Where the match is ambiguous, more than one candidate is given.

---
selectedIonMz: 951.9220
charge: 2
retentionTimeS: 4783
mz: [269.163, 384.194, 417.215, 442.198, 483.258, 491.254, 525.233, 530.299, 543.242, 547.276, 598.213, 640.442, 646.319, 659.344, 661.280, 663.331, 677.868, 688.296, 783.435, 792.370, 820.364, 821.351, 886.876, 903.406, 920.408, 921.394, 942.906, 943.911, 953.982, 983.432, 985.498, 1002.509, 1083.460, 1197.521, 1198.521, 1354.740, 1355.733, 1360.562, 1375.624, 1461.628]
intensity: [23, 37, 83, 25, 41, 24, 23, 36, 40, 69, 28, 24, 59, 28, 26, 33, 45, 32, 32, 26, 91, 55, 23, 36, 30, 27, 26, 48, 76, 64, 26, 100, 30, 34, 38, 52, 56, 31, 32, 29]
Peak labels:
| m/z | ion |
|---|---|
| 269.163 | y2 +HL |
| 384.194 | y3 +D |
| 483.258 | y4 +V |
| 646.319 | y5 +Y |
| 820.364 | y6 +C(pam) |
| 983.432 | y7 +Y |
| 1197.521 | y9 +DV |
| 1360.562 | y10 +Y |
| 1461.628 | y11 +T |
| 442.198 | b4 |
| 543.242 | b5 +T |
| 920.408 | b8 +YDV |
| 1083.460 | b9 +Y |
| 525.233 | b5-H2O |
| 688.296 | b6-H2O |
| 942.906 | precursor-H2O++ |
| 1198.521 | y9 13C |
Shortlist:
- SPQETYDVYC(pam)YVDHL - high, 99%
Modified residues: propionamide on C10; Explained intensity: 40%; Cleavages seen: 9 of 14; Protein: Versican core protein (VCAN, P13611); Organism: Homo sapiens; Order not shown by the fragments: S1-E4, D7-V8, H14-L15

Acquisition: The sample was taken from Homo sapiens. Cortex homogenised, sarkosyl-insoluble fraction isolated by ultracentrifugation, FASP trypsin digestion with acrylamide alkylation, C18 desalting; nanoElute C18 90 min gradient on timsTOF Pro in DDA-PASEF mode. Digestion of the proteins employed trypsin. These spectra were measured on timsTOF Pro.